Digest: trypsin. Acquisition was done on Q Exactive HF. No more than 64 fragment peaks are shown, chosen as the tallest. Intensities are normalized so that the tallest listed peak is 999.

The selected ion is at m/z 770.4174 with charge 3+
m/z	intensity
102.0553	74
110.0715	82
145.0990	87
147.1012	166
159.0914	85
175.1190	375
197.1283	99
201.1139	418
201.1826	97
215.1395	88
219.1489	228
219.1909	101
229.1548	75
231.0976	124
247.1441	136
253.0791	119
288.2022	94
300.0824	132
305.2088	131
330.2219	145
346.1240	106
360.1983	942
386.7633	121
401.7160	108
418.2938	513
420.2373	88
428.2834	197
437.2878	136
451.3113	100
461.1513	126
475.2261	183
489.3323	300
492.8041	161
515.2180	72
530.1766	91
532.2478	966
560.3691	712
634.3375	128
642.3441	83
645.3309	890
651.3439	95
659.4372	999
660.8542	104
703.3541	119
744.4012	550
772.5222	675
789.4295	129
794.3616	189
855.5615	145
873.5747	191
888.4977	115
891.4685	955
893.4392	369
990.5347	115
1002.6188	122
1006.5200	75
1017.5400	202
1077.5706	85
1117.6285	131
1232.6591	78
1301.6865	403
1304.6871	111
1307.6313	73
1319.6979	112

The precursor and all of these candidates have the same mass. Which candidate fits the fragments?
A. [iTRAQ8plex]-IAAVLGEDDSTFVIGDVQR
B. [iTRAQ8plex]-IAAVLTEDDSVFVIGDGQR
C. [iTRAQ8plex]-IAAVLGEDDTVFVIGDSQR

Final answer: B, [iTRAQ8plex]-IAAVLTEDDSVFVIGDGQR. A count of matched b and y ions gives 6 for A, 20 for B and 6 for C.

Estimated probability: 0.99
Labelled peaks:
* 102.0553 = immonium E
* 175.1190 = y1
* 197.1283 = LT-H2O internal
* 215.1395 = LT internal
* 219.1489 = VF-CO internal
* 231.0976 = TE internal
* 247.1441 = VF internal
* 346.1240 = TED internal
* 360.1983 = y3
* 418.2938 = b1
* 461.1513 = TEDD internal
* 475.2261 = y4
* 489.3323 = b2
* 515.2180 = y5-NH3
* 532.2478 = y5
* 560.3691 = b3
* 645.3309 = y6
* 659.4372 = b4
* 744.4012 = y7
* 772.5222 = b5
* 855.5615 = b6-H2O
* 873.5747 = b6
* 891.4685 = y8
* 990.5347 = y9
* 1002.6188 = b7
* 1077.5706 = y10
* 1117.6285 = b8
* 1232.6591 = b9
* 1301.6865 = b10-H2O
* 1307.6313 = y12
* 1319.6979 = b10